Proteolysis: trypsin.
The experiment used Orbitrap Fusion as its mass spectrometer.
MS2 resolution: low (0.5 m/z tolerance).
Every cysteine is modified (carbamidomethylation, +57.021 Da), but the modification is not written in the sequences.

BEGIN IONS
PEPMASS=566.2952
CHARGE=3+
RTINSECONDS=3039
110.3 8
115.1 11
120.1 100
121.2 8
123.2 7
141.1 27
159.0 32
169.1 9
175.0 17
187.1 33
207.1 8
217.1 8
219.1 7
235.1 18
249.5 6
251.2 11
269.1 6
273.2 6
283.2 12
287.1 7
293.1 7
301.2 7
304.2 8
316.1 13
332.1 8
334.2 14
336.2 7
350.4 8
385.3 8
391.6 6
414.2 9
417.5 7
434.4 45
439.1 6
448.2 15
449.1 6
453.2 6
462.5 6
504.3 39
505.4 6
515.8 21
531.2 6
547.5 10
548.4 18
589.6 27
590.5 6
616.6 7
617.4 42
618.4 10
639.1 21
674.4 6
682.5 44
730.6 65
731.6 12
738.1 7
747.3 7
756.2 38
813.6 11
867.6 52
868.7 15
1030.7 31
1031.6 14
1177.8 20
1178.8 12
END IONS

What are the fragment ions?
175.0,y1 +R
304.2,y2 +E
417.5,y3 +I
504.3,y4 +S
617.4,y5 +I
730.6,y6 +L
867.6,y7 +H
434.4,y7(2+)
1030.7,y8 +Y
515.8,y8(2+)
1177.8,y9 +F
589.6,y9(2+)
639.1,y10(2+) +V
682.5,y11(2+) +S
756.2,y12(2+) +F
813.6,y13(2+) +D
187.1,b2 +AD
334.2,b3 +F
169.1,b2-H2O
316.1,b3-H2O
159.0,a2
110.3,imm. H
120.1,imm. F
505.4,y4 M+1
618.4,y5 M+1
731.6,y6 M+1
868.7,y7 M+1
1031.6,y8 M+1
1178.8,y9 M+1

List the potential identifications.
ADFSVFYHLISIER
Confidence in the match: 99%
Lower-ranked matches: none found

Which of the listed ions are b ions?
b2 and b3.